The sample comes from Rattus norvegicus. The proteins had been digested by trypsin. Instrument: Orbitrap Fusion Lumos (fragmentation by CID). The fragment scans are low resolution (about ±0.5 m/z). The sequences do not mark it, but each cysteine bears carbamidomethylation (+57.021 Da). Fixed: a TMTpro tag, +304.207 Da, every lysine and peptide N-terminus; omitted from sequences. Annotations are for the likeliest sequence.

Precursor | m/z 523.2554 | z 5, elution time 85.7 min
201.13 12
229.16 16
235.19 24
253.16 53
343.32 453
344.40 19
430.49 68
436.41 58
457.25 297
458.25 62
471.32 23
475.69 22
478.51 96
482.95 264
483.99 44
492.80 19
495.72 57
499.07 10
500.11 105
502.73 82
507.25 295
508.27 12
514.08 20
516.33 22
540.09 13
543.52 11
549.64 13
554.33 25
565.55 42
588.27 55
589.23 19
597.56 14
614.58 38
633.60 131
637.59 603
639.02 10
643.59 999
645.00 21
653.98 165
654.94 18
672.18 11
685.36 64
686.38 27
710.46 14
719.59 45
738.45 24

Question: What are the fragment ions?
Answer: [(643.59, "b(13)+++"), (343.32, "y(6)++"), (457.25, "y(4)"), (653.98, "y(11)++ or b(8)++"), (685.36, "y(6)"), (458.25, "y(4) isotope"), (588.27, "y(5)"), (253.16, "y(2)"), (686.38, "y(6) isotope"), (235.19, "y(2)-H2O"), (589.23, "y(5) isotope")]

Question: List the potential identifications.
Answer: FFTHEPQDIHHFSPMGFPH
Match probability: 0.99

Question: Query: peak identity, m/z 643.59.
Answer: Ion b(13)+++ is the peak at m/z 643.59: the first 13 residues (FFTHEPQDIHHFS), charge 3+.

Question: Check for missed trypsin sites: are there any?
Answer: Count: 0.

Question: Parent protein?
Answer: Clusterin (Clu, P05371), residues 194 to 212.

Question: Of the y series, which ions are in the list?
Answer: y2, y4, y5 and y6.